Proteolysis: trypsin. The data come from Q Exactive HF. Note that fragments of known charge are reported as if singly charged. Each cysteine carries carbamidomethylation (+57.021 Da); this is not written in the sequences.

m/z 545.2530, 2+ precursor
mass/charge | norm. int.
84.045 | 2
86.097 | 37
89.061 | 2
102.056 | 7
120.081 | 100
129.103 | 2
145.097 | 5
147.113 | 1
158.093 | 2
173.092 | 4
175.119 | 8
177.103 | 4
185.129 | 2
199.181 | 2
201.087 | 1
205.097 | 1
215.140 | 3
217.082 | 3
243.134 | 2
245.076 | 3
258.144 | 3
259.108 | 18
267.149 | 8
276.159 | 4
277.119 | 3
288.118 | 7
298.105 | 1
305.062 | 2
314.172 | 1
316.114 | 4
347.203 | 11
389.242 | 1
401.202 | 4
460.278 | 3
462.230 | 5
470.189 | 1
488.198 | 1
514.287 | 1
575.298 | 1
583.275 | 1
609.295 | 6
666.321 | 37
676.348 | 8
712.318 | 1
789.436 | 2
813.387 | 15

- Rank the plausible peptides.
  (ac)-SFFGFDATR
Conf.: confident

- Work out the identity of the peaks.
    120.081 imm. F
  666.321 y6
  259.108 b2-H2O
  813.387 y7
  347.203 y3
  175.119 y1
  288.118 internal DAT
  102.056 a1
  609.295 y5
  462.230 y4
  145.097 internal AT-CO
  173.092 internal AT
  177.103 internal FG-CO
  277.119 b2
  158.093 y1-NH3
  205.097 internal FG

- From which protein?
  mRNA decay factor PAT1 domain-containing protein (BJF96_g6901, A0AA44WFL4), residues 2 to 10 (other genes whose proteins hold it: 1).

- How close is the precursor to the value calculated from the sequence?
  Calc. m/z 545.2536, error -1.2 ppm.

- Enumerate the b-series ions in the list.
  b2.

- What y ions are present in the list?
  y1, y3, y4, y5, y6 and y7.